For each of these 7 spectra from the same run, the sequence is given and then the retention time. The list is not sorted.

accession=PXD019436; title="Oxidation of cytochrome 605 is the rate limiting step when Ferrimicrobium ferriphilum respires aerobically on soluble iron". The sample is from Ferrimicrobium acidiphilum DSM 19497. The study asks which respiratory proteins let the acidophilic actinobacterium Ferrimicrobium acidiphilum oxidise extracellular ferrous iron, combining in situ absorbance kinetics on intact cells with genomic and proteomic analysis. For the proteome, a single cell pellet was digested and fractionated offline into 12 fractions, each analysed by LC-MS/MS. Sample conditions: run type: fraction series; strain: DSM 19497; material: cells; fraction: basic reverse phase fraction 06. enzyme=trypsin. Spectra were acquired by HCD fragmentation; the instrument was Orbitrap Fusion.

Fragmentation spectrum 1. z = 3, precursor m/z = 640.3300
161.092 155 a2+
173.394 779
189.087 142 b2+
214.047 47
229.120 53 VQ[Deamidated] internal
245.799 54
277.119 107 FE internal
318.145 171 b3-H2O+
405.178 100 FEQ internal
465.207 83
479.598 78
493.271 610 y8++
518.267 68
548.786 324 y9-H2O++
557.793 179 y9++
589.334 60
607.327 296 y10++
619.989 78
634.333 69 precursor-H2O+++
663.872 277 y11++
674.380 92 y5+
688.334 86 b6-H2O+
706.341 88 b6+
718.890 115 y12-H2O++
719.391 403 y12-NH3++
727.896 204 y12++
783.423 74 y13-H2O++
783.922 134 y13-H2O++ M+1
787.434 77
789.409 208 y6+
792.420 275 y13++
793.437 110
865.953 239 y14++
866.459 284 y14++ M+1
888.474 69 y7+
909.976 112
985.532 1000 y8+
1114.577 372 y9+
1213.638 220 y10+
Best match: TSFEQLVQ[Deamidated]PVDEELKR - confident, 99%
tR = 36.0 min

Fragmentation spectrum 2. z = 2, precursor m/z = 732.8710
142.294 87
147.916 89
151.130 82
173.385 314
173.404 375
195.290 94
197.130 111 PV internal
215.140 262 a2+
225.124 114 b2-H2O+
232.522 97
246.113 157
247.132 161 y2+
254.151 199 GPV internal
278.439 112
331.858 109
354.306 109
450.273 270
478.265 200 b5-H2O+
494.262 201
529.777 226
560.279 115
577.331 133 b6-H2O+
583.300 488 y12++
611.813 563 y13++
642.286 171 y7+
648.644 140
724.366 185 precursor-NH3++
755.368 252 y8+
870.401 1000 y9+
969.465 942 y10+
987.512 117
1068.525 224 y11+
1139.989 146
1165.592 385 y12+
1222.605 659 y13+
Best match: ELGPVVDIHGGGSDL - confident, 99%
tR = 33.6 min

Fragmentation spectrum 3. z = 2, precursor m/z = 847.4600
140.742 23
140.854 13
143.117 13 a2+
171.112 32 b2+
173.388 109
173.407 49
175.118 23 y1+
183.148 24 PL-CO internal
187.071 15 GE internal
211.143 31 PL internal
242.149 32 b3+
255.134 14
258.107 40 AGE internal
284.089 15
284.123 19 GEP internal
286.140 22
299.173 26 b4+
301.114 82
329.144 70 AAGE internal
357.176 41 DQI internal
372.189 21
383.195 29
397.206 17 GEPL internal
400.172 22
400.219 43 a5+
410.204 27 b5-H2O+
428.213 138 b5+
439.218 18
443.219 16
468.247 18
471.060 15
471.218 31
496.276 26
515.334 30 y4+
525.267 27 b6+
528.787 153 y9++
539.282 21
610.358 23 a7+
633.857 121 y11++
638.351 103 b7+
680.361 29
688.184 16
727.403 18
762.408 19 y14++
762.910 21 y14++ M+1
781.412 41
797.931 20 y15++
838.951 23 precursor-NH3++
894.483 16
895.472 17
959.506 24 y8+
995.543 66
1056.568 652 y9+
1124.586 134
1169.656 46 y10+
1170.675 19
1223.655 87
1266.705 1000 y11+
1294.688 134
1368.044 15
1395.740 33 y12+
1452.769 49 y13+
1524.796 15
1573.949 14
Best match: VAAGEPLPLSQ[Deamidated]DQIVR - probable, 85%; alternatively VAAGEPLPLSQDQ[Deamidated]IVR - unlikely, 10%
The doubt is over which residue is modified.
tR = 33.3 min

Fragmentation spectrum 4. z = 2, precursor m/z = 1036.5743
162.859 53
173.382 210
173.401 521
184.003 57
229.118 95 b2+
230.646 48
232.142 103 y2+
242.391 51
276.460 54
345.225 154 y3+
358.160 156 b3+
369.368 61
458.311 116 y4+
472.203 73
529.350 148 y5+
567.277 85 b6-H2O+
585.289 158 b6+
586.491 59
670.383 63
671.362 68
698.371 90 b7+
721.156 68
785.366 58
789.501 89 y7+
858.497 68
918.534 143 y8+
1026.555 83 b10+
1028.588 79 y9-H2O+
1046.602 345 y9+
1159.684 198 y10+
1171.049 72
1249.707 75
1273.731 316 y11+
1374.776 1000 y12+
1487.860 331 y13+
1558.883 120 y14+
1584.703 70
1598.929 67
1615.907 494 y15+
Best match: LDEVGAITNLQEFLALLGR - confident, 99%
tR = 55.5 min

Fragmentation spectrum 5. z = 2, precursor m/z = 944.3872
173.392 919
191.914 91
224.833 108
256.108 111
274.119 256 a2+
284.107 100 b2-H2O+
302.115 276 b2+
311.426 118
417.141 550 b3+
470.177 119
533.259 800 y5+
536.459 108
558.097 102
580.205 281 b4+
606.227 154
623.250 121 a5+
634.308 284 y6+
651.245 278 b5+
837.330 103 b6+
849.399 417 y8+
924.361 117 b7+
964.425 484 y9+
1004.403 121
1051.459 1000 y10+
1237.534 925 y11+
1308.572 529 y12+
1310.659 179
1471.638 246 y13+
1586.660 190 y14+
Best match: N[Deamidated]WDYAWSN[Deamidated]SQTPSDSK - probable, 95%
tR = 35.4 min

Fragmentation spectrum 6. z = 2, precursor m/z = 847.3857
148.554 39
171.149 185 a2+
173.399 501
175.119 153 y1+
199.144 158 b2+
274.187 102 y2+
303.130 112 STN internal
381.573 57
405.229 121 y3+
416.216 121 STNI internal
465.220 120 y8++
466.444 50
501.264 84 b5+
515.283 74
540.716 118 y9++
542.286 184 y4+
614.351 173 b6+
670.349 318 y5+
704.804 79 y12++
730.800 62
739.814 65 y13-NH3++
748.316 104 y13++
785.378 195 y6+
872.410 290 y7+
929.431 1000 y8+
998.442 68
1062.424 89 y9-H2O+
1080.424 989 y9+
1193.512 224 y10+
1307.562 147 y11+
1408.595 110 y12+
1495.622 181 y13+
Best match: VVSTNIC[Trioxidation]GSDQHMVR - probable, 90%
tR = 23.8 min

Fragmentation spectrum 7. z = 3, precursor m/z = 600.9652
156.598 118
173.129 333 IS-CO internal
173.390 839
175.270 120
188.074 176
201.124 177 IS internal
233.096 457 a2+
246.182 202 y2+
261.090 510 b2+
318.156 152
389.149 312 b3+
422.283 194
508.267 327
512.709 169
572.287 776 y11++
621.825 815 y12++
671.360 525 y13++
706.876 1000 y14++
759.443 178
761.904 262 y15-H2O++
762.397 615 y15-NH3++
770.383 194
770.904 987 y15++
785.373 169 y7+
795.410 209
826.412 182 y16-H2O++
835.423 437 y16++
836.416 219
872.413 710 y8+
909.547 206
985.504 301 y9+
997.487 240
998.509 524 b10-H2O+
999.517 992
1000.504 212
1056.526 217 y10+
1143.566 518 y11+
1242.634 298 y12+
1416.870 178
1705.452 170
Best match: MEQAVVSAISHDASEVK - confident, 99%
tR = 30.1 min